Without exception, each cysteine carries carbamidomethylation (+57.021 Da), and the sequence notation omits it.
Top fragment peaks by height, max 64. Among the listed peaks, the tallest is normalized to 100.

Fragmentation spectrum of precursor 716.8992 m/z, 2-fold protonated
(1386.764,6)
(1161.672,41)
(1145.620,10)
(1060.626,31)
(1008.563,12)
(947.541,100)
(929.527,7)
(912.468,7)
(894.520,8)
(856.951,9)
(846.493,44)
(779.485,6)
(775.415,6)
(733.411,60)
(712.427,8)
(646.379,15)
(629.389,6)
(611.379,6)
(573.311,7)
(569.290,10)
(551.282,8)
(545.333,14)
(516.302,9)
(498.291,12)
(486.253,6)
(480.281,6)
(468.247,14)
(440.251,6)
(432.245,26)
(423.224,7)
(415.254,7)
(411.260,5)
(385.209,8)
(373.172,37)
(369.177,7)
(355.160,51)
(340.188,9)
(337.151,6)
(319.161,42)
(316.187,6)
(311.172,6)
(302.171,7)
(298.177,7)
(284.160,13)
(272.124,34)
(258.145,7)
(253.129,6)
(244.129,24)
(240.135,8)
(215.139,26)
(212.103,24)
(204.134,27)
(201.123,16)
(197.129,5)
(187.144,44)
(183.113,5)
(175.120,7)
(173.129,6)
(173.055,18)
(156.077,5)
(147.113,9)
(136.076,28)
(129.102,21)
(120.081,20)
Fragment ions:
| m/z | ion |
|---|---|
| 147.113 | y1 +K |
| 204.134 | y2 +G |
| 319.161 | y3 +D |
| 432.245 | y4 +I |
| 545.333 | y5 +L |
| 646.379 | y6 +T |
| 733.411 | y7 +S |
| 846.493 | y8 +L |
| 947.541 | y9 +T |
| 1060.626 | y10 +L |
| 1161.672 | y11 +T |
| 173.055 | b2 +DG |
| 272.124 | b3 +V |
| 373.172 | b4 +T |
| 486.253 | b5 +L |
| 129.102 | y1-H2O |
| 929.527 | y9-H2O |
| 355.160 | b4-H2O |
| 468.247 | b5-H2O |
| 569.290 | b6-H2O |
| 244.129 | a3 |
| 173.129 | internal-VT-CO |
| 183.113 | internal-VT-H2O |
| 187.144 | internal-TL-CO |
| 197.129 | internal-TL-H2O |
| 201.123 | internal-VT |
| 215.139 | internal-TL |
| 240.135 | internal-GVT-H2O |
| 258.145 | internal-GVT |
| 284.160 | internal-TLS-H2O |
| 298.177 | internal-TLT-H2O |
| 302.171 | internal-TLS |
| 316.187 | internal-TLT |
| 415.254 | internal-VTLT |
Candidate peptides:
1. DGVTLTLSTLIDGK (confidence 99%)
Calculated mass: 1431.7821 Da
Error: +1.2 ppm
Matched intensity: 74%
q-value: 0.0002
Neutral mass: 1431.784 Da
Residues whose order the peaks leave open: D1-G2

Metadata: Digestion enzyme: trypsin. The peptides were measured on Q Exactive HF.